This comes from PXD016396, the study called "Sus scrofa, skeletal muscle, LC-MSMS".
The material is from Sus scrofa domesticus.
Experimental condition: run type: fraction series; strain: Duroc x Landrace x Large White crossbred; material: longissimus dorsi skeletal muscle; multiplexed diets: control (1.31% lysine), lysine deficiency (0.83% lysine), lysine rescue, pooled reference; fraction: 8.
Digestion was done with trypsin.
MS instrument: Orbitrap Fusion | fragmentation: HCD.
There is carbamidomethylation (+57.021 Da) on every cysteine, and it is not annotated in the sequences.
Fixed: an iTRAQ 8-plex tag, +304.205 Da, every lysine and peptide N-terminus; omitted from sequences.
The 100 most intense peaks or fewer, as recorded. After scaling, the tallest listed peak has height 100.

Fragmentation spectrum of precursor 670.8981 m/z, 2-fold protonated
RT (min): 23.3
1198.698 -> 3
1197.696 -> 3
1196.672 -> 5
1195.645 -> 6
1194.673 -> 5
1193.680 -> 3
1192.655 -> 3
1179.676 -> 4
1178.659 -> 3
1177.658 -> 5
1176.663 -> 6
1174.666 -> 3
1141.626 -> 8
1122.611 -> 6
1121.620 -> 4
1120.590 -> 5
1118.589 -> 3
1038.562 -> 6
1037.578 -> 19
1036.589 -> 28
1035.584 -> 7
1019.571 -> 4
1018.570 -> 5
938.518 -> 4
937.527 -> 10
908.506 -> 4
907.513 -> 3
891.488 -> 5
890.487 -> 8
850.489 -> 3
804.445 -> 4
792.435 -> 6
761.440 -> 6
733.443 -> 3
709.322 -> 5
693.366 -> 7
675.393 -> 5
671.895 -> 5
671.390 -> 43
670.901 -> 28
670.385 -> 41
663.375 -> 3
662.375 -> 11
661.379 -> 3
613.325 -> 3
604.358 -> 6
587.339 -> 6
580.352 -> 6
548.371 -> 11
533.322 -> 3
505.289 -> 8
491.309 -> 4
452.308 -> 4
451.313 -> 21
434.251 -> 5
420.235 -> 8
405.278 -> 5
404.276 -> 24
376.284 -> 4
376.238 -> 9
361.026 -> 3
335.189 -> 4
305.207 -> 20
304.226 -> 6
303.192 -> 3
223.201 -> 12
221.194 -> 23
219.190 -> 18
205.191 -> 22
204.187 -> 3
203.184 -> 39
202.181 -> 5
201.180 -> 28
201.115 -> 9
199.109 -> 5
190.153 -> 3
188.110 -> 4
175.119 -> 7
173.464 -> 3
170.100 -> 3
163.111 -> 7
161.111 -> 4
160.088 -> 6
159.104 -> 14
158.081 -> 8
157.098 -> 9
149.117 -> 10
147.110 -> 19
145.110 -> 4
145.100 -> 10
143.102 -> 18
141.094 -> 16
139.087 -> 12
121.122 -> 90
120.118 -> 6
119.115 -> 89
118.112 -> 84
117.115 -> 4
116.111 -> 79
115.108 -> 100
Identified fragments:
- reporter ion, 115.108
- reporter ion, 121.122
- reporter ion, 119.115
- reporter ion, 118.112
- reporter ion, 116.111
- prec^2, 670.901
- b1, 404.276
- y1, 451.313
- b4, 662.375
- y6, 937.527
- b6, 890.487
- b5, 761.440
- reporter ion, 120.118
- y2, 580.352
- b6 M+1, 891.488
- b1 M+1, 405.278
- a1, 376.284
- reporter ion, 117.115
- b2, 491.309
- y5, 850.489
- a5, 733.443
- b4 M+1, 663.375
Top candidate: VSGNVEK, strong, 90%
Modifications: only the fixed ones
Formula: C44[13C]14H101N15[15N]2O18
Error: -7.8 ppm
Explained intensity: 46%
Backbone bonds with an ion: 5 of 6
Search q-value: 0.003
Protein's organism: Sus scrofa